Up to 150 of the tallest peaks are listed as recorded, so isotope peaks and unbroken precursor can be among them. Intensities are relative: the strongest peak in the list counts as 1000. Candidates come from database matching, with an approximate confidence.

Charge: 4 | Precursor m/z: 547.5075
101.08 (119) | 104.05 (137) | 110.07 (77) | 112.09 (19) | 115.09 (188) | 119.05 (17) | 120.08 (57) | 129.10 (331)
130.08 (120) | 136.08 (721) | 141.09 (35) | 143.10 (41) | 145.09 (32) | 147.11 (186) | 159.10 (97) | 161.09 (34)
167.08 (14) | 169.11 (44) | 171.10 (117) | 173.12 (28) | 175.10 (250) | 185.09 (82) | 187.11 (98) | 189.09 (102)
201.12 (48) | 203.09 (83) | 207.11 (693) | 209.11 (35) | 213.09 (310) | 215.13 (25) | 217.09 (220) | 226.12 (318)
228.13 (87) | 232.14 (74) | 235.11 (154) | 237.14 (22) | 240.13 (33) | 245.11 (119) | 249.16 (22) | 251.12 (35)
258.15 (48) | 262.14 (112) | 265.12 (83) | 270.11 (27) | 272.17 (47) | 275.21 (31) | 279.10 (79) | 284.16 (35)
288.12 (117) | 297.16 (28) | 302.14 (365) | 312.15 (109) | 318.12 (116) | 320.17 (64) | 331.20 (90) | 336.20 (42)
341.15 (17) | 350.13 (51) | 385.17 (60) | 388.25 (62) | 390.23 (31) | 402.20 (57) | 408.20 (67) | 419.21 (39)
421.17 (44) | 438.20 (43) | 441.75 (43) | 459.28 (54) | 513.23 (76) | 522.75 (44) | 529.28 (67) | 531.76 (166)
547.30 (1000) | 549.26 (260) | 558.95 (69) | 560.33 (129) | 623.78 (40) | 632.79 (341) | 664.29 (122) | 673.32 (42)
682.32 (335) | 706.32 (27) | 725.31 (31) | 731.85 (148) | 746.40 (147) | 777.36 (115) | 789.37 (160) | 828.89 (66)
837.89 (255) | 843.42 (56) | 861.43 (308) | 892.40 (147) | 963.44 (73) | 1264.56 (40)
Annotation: int. VSD (302.14), y10^2 (632.79), y11^2 (682.32), y14^2 (837.89), y1 (147.11), y8^2 (531.76), y13^2 (789.37), y12^2 (731.85), y2-NH3 (245.11), y6 (777.36), y2 (262.14), a2 (189.09), y3-NH3^2 (187.11), b5 (513.23), b17^2 (963.44), y14-H2O^2 (828.89), b4 (385.17), y8-H2O^2 (522.75), y11-H2O^2 (673.32), y10-H2O^2 (623.78), y10 (1264.56), y3 (390.23), b7 (725.31), int. APQ (297.16), b3-H2O (270.11), immonium R-NH3 (112.09)
Matches: {"TDAPQPDVVSDEREEEKDK": "almost certain"}
Modifications: none
Calculated mass: 2185.9975 Da
Matched intensity: 27%
Backbone bonds with an ion: 11 of 18
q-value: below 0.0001
Measured neutral mass: 2186.001 Da

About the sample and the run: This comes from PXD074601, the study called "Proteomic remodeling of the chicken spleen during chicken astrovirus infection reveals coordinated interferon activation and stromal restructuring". Organism(s): Gallus gallus. The sample: strain: specific-pathogen-free White Leghorn; material: spleen; time: 4 days post-infection. Protease: trypsin. Data were collected on Q Exactive.